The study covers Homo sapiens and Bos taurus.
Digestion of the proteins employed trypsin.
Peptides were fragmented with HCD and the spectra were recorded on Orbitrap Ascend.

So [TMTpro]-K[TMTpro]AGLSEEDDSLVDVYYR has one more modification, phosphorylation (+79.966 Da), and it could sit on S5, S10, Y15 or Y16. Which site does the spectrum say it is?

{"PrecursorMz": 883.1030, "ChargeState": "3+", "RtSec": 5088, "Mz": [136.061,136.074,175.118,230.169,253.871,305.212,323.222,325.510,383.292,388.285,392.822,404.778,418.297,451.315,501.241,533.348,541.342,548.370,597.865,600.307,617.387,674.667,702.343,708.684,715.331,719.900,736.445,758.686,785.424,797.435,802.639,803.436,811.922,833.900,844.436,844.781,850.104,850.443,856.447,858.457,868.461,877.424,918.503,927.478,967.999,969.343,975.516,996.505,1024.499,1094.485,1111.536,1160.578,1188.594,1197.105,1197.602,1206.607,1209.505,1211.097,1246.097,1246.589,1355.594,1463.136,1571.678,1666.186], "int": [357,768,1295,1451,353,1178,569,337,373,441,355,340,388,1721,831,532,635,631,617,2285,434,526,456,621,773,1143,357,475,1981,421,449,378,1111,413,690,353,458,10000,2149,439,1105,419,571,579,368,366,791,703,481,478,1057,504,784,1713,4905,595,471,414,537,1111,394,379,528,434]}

The assignment to S10 agrees with b5 2+ at 533.348, b6 2+ at 597.865 and b8 2+ at 719.900, while the assignment to S5 does not. A modification at S10 accounts for y3 at 501.241, y4 at 600.307 and y5 at 715.331, whereas one at Y15 does not. Ion evidence (y3 at 501.241, y4 at 600.307 and y5 at 715.331) fits S10, not Y16. The modification is on S10: [TMTpro]-K[TMTpro]AGLSEEDDS[Phospho]LVDVYYR.

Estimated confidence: 99%
Peak annotations:
prec-H3PO4 3+	850.443
y4	600.307
y1	175.118
intact tag	305.212
b8 2+	719.900
b10-H3PO4 2+	811.922
b11-H3PO4 2+	868.461
y9-H3PO4	1111.536
y3	501.241
b13-H3PO4 2+	975.516
y5	715.331
imm(Y)	136.074
y8-H3PO4	996.505
b6 2+	597.865
y7	927.478
b5 2+	533.348
y13-H3PO4	1571.678
b13 2+	1024.499
y8	1094.485
y9	1209.505
prec-NH3 3+	877.424
y11-H3PO4	1355.594
b2 2+	404.778